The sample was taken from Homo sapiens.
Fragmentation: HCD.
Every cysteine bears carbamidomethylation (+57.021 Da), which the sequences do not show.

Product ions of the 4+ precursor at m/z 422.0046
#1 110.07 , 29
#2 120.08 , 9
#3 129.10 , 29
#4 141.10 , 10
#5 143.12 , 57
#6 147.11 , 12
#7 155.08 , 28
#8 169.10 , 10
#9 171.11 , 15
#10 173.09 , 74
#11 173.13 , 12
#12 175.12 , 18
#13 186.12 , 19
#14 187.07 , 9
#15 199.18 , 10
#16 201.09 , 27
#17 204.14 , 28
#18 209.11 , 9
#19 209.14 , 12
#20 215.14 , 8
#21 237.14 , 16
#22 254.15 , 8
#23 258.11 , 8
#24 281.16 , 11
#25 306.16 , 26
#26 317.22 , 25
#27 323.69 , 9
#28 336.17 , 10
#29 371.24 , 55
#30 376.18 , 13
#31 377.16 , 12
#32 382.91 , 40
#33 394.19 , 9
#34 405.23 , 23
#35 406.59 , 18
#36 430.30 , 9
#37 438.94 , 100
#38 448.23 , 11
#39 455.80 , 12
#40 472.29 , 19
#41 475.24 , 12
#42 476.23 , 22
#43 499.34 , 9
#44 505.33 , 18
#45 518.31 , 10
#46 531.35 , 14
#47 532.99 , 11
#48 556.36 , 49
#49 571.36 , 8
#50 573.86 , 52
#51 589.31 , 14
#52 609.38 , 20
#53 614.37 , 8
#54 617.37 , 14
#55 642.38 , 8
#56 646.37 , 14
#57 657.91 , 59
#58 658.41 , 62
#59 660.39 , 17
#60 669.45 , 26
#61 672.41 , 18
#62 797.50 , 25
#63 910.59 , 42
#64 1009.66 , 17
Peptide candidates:
#1 AEGIPAHVIQLGKPVR [99%]
Modified residues: none
Molecular formula: C76H129N23O20
Monoisotopic mass: 1683.9784 Da
From protein: Spermine oxidase (SMOX, Q9NWM0)
Protein positions: 247-262
Species: Homo sapiens
Observed mass: 1683.989 Da
Labelled peaks:
#1 110.07 , 29 [immonium H]
#2 120.08 , 9 [none]
#3 129.10 , 29 [none]
#4 141.10 , 10 [internal PA-CO]
#5 143.12 , 57 [internal GI-CO]
#6 147.11 , 12 [none]
#7 155.08 , 28 [none]
#8 169.10 , 10 [internal PA]
#9 171.11 , 15 [internal GI]
#10 173.09 , 74 [a2]
#11 173.13 , 12 [none]
#12 175.12 , 18 [y1]
#13 186.12 , 19 [y3^2]
#14 187.07 , 9 [internal EG]
#15 199.18 , 10 [none]
#16 201.09 , 27 [b2]
#17 204.14 , 28 [none]
#18 209.11 , 9 [internal AH]
#19 209.14 , 12 [internal HV-CO]
#20 215.14 , 8 [none]
#21 237.14 , 16 [internal HV]
#22 254.15 , 8 [none]
#23 258.11 , 8 [b3]
#24 281.16 , 11 [none]
#25 306.16 , 26 [internal PAH]
#26 317.22 , 25 [none]
#27 323.69 , 9 [none]
#28 336.17 , 10 [none]
#29 371.24 , 55 [y3]
#30 376.18 , 13 [none]
#31 377.16 , 12 [none]
#32 382.91 , 40 [y10^3]
#33 394.19 , 9 [none]
#34 405.23 , 23 [internal PAHV]
#35 406.59 , 18 [y11^3]
#36 430.30 , 9 [none]
#37 438.94 , 100 [y12^3]
#38 448.23 , 11 [none]
#39 455.80 , 12 [y8^2]
#40 472.29 , 19 [none]
#41 475.24 , 12 [none]
#42 476.23 , 22 [none]
#43 499.34 , 9 [y4]
#44 505.33 , 18 [y9^2]
#45 518.31 , 10 [internal PAHVI]
#46 531.35 , 14 [none]
#47 532.99 , 11 [none]
#48 556.36 , 49 [y5]
#49 571.36 , 8 [none]
#50 573.86 , 52 [y10^2]
#51 589.31 , 14 [none]
#52 609.38 , 20 [y11^2]
#53 614.37 , 8 [none]
#54 617.37 , 14 [none]
#55 642.38 , 8 [none]
#56 646.37 , 14 [internal PAHVIQ]
#57 657.91 , 59 [y12^2]
#58 658.41 , 62 [y12^2+i]
#59 660.39 , 17 [none]
#60 669.45 , 26 [y6]
#61 672.41 , 18 [none]
#62 797.50 , 25 [y7]
#63 910.59 , 42 [y8]
#64 1009.66 , 17 [y9]